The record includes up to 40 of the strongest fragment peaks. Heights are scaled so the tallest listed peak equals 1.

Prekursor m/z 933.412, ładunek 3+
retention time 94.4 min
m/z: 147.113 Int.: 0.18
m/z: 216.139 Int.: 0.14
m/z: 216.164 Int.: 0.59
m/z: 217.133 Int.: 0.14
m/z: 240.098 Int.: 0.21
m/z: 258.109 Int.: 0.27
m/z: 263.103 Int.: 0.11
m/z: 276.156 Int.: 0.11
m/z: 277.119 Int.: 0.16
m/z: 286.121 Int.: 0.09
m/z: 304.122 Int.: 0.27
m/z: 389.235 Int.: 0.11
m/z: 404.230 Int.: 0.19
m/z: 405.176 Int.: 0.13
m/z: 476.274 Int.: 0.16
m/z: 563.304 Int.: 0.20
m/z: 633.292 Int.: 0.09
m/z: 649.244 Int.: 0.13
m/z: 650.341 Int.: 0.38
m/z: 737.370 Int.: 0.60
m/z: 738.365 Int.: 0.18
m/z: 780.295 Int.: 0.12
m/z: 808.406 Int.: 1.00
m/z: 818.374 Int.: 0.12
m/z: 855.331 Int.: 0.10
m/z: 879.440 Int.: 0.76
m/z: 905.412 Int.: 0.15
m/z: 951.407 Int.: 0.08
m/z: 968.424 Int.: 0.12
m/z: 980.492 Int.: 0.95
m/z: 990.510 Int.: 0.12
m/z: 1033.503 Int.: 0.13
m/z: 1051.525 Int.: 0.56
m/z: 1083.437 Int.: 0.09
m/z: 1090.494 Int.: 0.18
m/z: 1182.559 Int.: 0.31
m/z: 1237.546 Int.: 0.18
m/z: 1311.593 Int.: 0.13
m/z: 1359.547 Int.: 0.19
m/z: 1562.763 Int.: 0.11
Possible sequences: {"LC[+305.0682]YVALDFEQEMATAASSSSLEK": "85%", "another sequence or form": "15%"}
Modified residues: glutathionylation on C2; Monoisotopic mass: 2797.2132 Da; Intensity explained: 71%; Bond coverage: 17 of 22; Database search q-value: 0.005; Neutral mass: 2797.214 Da
Peak annotations:
m/z: 147.113 Int.: 0.18 = y1
m/z: 216.139 Int.: 0.14 = ?
m/z: 216.164 Int.: 0.59 = ?
m/z: 217.133 Int.: 0.14 = ?
m/z: 240.098 Int.: 0.21 = EQ-H2O internal
m/z: 258.109 Int.: 0.27 = EQ internal
m/z: 263.103 Int.: 0.11 = DF internal
m/z: 276.156 Int.: 0.11 = y2
m/z: 277.119 Int.: 0.16 = FE internal
m/z: 286.121 Int.: 0.09 = ?
m/z: 304.122 Int.: 0.27 = ?
m/z: 389.235 Int.: 0.11 = y3
m/z: 404.230 Int.: 0.19 = ?
m/z: 405.176 Int.: 0.13 = FEQ internal
m/z: 476.274 Int.: 0.16 = y4
m/z: 563.304 Int.: 0.20 = y5
m/z: 633.292 Int.: 0.09 = ?
m/z: 649.244 Int.: 0.13 = ?
m/z: 650.341 Int.: 0.38 = y6
m/z: 737.370 Int.: 0.60 = y7
m/z: 738.365 Int.: 0.18 = ?
m/z: 780.295 Int.: 0.12 = ?
m/z: 808.406 Int.: 1.00 = y8
m/z: 818.374 Int.: 0.12 = ?
m/z: 855.331 Int.: 0.10 = b5
m/z: 879.440 Int.: 0.76 = y9
m/z: 905.412 Int.: 0.15 = ?
m/z: 951.407 Int.: 0.08 = ?
m/z: 968.424 Int.: 0.12 = b6
m/z: 980.492 Int.: 0.95 = y10
m/z: 990.510 Int.: 0.12 = ?
m/z: 1033.503 Int.: 0.13 = y11-H2O
m/z: 1051.525 Int.: 0.56 = y11
m/z: 1083.437 Int.: 0.09 = b7
m/z: 1090.494 Int.: 0.18 = ?
m/z: 1182.559 Int.: 0.31 = y12
m/z: 1237.546 Int.: 0.18 = ?
m/z: 1311.593 Int.: 0.13 = y13
m/z: 1359.547 Int.: 0.19 = b9
m/z: 1562.763 Int.: 0.11 = ?

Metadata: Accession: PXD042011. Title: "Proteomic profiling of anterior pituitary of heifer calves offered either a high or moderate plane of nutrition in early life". Sampled organism(s): Bos taurus. The study asks how an enhanced plane of nutrition in early life affects the anterior pituitary proteome of heifer calves. Calves were fed a high or moderate plane of nutrition from 3 to 21 weeks of age. Anterior pituitary tissue was then harvested for label-free proteomics. The sample: material: anterior pituitary; time: 21 weeks of age. The proteins were cleaved with trypsin. Measured on Q Exactive HF (HCD).